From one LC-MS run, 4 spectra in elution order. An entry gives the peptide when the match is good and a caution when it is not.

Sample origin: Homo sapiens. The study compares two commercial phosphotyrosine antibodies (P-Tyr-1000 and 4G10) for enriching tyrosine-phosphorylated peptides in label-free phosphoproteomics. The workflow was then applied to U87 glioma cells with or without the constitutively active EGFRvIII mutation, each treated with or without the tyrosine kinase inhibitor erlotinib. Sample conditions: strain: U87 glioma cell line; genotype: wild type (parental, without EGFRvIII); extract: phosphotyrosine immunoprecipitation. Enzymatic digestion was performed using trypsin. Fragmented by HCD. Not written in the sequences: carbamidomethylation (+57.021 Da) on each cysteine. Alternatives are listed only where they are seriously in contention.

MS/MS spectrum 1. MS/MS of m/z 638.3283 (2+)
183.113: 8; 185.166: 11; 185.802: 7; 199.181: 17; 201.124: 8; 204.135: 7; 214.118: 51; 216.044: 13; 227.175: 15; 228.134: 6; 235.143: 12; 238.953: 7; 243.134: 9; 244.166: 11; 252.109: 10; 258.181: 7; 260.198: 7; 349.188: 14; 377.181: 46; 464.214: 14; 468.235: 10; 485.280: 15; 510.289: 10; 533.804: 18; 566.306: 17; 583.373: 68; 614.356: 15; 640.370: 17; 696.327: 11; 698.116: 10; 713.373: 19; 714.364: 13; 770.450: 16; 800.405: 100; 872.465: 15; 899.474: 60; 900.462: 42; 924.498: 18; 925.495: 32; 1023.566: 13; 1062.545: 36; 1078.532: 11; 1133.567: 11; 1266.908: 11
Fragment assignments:
y2: 204.135
b2: 214.118
a3: 349.188
b3: 377.181
y6: 566.306
y7: 713.373
y8: 800.405
y9: 899.474
y10: 1062.545
y11: 1133.567
ID: (+43.01)-VAYVSFGPHAGK
Reliability: secure, 99%

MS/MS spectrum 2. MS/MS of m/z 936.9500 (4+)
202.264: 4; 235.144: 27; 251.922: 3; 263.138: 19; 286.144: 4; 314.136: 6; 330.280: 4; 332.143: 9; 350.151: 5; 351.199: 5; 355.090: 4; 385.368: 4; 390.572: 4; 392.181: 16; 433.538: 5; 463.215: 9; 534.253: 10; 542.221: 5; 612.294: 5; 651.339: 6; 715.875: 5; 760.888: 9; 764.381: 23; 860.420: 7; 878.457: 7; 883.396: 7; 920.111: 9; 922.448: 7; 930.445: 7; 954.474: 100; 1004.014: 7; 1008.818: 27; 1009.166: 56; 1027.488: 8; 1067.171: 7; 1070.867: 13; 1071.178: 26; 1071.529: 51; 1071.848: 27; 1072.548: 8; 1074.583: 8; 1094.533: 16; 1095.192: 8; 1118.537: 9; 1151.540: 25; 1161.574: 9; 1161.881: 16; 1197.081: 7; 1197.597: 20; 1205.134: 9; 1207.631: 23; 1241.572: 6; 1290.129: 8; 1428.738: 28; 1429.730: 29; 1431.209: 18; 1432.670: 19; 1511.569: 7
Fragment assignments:
a2: 235.144
b2: 263.138
b3: 392.181
b4: 463.215
b5: 534.253
y12 2+: 651.339
y14 2+: 764.381
y22 3+: 860.420
b7: 883.396
y23 3+: 922.448
y18 2+: 1004.014
y25 3+: 1009.166
y26 3+: 1071.178
y28 3+: 1118.537
y21 2+: 1197.081
y22 2+: 1290.129
ID: YVEAAWYPWWEQQ(+0.98)GFFKPEYGRPNVSAANPR
Reliability: uncertain, 40%
Runners-up: YVEAAWYPWWEQ(+0.98)QGFFKPEYGRPNVSAANPR [uncertain, 40%]; YVEAAWYPWWEQQGFFKPEYGRPNVSAANPR via the M+1 peak [outside chance, 10%]

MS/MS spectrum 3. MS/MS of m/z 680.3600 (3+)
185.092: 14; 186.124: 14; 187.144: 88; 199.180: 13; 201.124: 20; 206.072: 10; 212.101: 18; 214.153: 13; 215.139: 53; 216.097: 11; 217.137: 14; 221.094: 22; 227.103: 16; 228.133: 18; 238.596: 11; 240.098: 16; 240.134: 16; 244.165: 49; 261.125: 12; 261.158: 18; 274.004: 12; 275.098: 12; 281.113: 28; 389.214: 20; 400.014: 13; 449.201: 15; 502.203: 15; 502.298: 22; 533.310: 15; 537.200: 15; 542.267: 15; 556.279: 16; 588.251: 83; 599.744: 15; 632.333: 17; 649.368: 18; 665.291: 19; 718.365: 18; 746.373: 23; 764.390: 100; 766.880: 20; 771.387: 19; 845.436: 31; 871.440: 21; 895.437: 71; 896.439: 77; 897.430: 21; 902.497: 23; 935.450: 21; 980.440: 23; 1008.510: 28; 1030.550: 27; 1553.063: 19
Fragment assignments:
b2: 186.124
y3: 389.214
y4: 502.298
y5-NH3: 632.333
y5: 649.368
y6-H2O: 746.373
y6: 764.390
y7: 895.437
y7 iso1: 896.439
b8: 902.497
y8: 1008.510
b9: 1030.550
ID: GKPYLTLEQLMDFINQK via the M+1 peak
Reliability: probable, 90%

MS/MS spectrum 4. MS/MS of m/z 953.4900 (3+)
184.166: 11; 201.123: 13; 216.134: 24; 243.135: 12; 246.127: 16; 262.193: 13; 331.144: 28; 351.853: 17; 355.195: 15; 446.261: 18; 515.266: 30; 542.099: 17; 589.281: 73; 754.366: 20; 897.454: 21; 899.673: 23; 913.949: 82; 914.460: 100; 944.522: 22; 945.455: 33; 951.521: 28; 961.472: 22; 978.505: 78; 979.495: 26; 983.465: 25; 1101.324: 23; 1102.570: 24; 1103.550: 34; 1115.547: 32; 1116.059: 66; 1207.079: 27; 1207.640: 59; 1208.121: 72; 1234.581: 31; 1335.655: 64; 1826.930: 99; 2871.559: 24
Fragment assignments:
SK internal: 216.134
IE internal: 243.135
b3: 331.144
y4: 446.261
b5: 515.266
y16 2+: 914.460
y17 2+: 978.505
y9: 1103.550
y20 2+: 1116.059
b22 2+: 1207.079
b12-H2O: 1207.640
y22 2+: 1208.121
y10: 1234.581
y11: 1335.655
ID: GICIALGMSKPPANITMFQ(+0.98)FFSGIEK
Reliability: probable, 90%